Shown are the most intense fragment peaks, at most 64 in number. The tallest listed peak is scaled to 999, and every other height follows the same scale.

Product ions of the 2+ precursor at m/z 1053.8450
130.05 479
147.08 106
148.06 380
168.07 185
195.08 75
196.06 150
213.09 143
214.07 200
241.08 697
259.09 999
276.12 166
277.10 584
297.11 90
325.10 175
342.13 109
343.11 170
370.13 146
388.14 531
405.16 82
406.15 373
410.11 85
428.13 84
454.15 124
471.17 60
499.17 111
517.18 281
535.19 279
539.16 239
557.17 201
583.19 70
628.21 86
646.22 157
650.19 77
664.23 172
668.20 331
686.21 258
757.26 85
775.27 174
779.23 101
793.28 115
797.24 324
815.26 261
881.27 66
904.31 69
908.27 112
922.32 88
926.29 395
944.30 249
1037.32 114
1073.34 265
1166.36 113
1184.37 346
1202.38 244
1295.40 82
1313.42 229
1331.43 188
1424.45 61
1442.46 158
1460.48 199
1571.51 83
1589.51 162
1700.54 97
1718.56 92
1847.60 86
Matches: {"EEEEEEEEDDEET[Phospho]EEK": "favoured"}
Neutral mass: 2105.675 Da
What each peak is: b2 = 259.09; b3 = 388.14; b4 = 517.18; b5 = 646.22; b6 = 775.27; b7 = 904.31; b2-H2O = 241.08; b3-H2O = 370.13; b4-H2O = 499.17; b5-H2O = 628.21; b6-H2O = 757.26

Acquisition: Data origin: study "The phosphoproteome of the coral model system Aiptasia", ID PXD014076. Sample from Exaiptasia diaphana. Recorded for this sample: material: whole anemones; extract: TiO2 phosphopeptide enrichment after high pH fractionation. The proteins had been digested by trypsin. Fragments with a clear isotope pattern were recalculated as singly charged ions.